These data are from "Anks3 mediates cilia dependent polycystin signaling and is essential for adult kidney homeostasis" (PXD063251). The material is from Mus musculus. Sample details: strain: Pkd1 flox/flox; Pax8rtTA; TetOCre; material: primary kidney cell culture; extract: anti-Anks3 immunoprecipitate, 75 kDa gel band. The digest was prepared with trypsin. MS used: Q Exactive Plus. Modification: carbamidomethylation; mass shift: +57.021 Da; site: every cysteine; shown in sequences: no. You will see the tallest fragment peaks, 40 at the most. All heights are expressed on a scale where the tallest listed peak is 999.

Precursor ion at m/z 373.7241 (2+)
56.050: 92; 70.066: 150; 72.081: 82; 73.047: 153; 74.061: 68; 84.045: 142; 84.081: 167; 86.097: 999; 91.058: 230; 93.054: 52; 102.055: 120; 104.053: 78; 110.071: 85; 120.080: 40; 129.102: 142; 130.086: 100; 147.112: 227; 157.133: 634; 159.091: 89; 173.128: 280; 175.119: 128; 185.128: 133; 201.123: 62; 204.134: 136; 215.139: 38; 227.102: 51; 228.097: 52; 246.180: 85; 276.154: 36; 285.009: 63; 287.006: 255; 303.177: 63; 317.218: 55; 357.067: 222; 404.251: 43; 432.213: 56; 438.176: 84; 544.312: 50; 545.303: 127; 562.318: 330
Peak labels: 147.112: y1, 204.134: y2, 317.218: y3, 404.251: y4, 562.318: y6, 185.128: b2, 129.102: y1-H2O, 130.086: y1-NH3, 544.312: y6-H2O, 157.133: a2, 173.128: internal-SI-CO, 201.123: internal-SI, 74.061: imm(T), 84.081: imm(K-NH3), 86.097: imm(L/I)
Sequence: ALGTSIGK
Posterior probability: 0.99
PTMs: none
Formula: C32H59N9O11
Calculated monoisotopic mass: 745.4334 Da
Matched intensity: 57%
Bonds covered: 5 of 7
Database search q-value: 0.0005
Species: Mus musculus